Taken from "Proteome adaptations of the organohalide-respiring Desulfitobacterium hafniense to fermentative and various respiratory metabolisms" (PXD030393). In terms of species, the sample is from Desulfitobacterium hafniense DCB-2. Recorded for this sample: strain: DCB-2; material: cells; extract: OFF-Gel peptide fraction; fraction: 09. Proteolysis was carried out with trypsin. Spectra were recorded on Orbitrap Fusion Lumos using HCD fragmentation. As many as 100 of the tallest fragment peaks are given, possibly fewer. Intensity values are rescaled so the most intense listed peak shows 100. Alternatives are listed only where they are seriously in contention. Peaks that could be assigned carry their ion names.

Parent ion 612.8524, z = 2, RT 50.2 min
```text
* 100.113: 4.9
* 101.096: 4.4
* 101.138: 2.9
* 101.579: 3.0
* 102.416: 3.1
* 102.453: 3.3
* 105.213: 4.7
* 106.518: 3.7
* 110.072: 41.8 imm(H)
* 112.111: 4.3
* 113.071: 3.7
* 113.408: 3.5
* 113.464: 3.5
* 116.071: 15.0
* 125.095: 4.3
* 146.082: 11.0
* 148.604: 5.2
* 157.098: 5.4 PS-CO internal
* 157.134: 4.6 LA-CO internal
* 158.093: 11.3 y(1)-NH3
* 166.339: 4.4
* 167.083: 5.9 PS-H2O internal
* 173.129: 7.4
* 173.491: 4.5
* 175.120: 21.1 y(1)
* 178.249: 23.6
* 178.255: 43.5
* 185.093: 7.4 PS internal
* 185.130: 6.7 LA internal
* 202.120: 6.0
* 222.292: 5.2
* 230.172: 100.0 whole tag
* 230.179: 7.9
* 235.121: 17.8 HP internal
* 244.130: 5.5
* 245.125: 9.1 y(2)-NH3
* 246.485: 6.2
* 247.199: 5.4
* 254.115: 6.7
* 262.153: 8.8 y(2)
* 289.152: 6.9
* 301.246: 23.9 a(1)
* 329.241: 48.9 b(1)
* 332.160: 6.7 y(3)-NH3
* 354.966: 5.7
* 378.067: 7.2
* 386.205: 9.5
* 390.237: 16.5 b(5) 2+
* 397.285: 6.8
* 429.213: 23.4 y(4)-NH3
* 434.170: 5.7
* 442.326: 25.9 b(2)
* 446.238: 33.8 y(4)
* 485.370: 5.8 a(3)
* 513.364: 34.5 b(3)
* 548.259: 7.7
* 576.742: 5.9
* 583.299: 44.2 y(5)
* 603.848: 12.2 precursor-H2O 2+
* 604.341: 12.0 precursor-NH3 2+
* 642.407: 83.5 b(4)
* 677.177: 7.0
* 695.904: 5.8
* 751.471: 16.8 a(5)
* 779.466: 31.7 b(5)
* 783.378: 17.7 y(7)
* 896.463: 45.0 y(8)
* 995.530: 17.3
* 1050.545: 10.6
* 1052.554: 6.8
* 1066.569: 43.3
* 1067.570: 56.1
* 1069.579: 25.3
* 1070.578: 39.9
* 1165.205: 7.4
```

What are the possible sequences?
1. [+229.1629]-VLAEHPSSR (almost certain, 99%)

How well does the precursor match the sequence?
We calculate m/z 612.8485, so the error is +6.3 ppm.